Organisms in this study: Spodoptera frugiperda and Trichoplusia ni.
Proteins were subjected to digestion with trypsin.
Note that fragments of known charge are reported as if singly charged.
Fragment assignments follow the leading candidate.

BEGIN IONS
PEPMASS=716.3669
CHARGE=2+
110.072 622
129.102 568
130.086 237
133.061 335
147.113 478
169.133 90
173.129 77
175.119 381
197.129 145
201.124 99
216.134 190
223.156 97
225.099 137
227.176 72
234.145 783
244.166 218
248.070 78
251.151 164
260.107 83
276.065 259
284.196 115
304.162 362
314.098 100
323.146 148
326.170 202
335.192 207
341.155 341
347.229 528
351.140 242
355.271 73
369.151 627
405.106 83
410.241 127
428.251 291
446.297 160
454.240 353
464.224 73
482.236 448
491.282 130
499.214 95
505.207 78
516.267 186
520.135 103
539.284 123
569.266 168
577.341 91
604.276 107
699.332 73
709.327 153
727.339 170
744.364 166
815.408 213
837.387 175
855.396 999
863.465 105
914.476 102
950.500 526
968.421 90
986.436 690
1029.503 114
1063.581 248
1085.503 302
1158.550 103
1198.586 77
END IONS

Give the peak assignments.
* 147.11 = y1
* 234.15 = y2
* 347.23 = y3
* 446.30 = y4
* 577.34 = y5
* 863.47 = y8
* 950.50 = y9
* 1063.58 = y10
* 369.15 = b4
* 482.24 = b5
* 569.27 = b6
* 727.34 = b8
* 855.40 = b9
* 986.44 = b10
* 1085.50 = b11
* 1198.59 = b12
* 129.10 = y1-H2O
* 130.09 = y1-NH3
* 216.13 = y2-H2O
* 351.14 = b4-H2O
* 464.22 = b5-H2O
* 709.33 = b8-H2O
* 837.39 = b9-H2O
* 968.42 = b10-H2O
* 341.16 = a4
* 454.24 = a5
* 173.13 = int. LS-CO
* 201.12 = int. LS
* 223.16 = int. HL-CO
* 225.10 = int. SH
* 251.15 = int. HL
* 260.11 = int. QM
* 110.07 = H immonium

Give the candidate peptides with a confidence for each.
SGSHLSSAQMVLSK (confident, 99%)

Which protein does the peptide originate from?
Uncharacterized protein LOC118268781 isoform X1 (LOC118268781, A0A9R0D429, Spodoptera frugiperda), residues 164 to 177; number of other genes with the same peptide: 1.